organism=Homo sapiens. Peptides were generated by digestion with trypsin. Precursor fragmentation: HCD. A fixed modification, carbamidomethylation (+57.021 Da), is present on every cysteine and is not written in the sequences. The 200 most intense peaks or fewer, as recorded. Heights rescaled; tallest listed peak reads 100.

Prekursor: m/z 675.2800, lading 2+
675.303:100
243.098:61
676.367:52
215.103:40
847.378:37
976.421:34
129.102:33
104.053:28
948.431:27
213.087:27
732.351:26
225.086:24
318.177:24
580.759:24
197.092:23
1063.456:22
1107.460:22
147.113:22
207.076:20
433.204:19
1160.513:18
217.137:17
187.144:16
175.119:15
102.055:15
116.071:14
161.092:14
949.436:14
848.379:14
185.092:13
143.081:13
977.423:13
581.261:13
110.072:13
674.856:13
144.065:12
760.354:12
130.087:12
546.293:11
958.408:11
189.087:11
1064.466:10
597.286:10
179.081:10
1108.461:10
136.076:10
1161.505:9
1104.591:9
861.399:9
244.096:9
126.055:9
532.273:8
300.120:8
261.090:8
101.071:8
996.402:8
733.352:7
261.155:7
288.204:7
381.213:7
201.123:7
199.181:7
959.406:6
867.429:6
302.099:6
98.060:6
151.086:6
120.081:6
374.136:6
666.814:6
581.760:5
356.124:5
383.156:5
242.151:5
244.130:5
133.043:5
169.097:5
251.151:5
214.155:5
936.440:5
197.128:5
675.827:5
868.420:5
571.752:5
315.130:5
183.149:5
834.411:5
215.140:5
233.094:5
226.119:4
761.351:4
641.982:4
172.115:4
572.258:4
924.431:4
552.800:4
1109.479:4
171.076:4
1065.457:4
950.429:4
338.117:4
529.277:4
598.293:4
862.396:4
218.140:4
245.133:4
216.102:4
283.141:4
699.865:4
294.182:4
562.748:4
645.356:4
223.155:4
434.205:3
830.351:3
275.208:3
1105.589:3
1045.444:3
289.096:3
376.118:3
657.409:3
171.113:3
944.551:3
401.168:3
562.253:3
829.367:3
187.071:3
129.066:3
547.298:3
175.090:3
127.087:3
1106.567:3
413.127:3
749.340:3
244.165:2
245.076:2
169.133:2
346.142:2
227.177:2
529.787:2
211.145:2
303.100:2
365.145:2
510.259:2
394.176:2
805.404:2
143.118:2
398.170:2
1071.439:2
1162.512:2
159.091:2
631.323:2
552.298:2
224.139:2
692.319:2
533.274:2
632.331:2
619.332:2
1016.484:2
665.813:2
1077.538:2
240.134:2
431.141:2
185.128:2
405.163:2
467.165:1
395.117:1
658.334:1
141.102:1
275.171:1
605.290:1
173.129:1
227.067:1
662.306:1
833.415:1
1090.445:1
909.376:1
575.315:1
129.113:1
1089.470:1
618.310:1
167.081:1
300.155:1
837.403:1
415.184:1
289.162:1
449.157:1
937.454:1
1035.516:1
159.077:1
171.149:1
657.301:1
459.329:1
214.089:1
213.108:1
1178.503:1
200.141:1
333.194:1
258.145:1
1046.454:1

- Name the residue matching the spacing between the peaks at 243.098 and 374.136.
  A residue mass of 131.040, that of methionine (M), matches the observed gap of 131.038.

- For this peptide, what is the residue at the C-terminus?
  The residue is lysine (K).

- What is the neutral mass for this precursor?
  Multiplying (m/z − 1.00728) by 2 gives a neutral mass of 1348.545 Da.

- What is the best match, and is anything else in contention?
  [Acetyl]-EAMEDGEIDGNK (confidence 99%)

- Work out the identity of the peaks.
  102.06 E immonium, 104.05 M immonium, 129.10 y1-18, 130.09 y1-17, 144.07 a1, 147.11 y1, 215.10 a2, 225.09 b2-18, 243.10 b2, 244.13 y2-17, 261.16 y2, 300.16 int. GEI, 302.10 int. EDG, 303.10 int. EDG iso1, 318.18 y3, 346.14 a3, 356.12 b3-18, 374.14 b3, 376.12 int. MED, 415.18 y8-18^2+, 431.14 int. EDGE, 433.20 y4, 434.21 y4 iso1, 546.29 y5, 547.30 y5 iso1, 732.35 y7, 733.35 y7 iso1, 829.37 y8-18, 830.35 y8-17, 847.38 y8, 848.38 y8 iso1, 958.41 y9-18, 959.41 y9-18 iso1, 976.42 y9, 977.42 y9 iso1, 1107.46 y10, 1108.46 y10 iso1, 1178.50 y11

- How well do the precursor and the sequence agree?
  Against the calculated m/z of 675.2799, the error is +0.1 ppm.

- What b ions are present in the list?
  b2 and b3.

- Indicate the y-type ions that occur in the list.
  y1, y2, y3, y4, y5, y7, y8, y9, y10 and y11.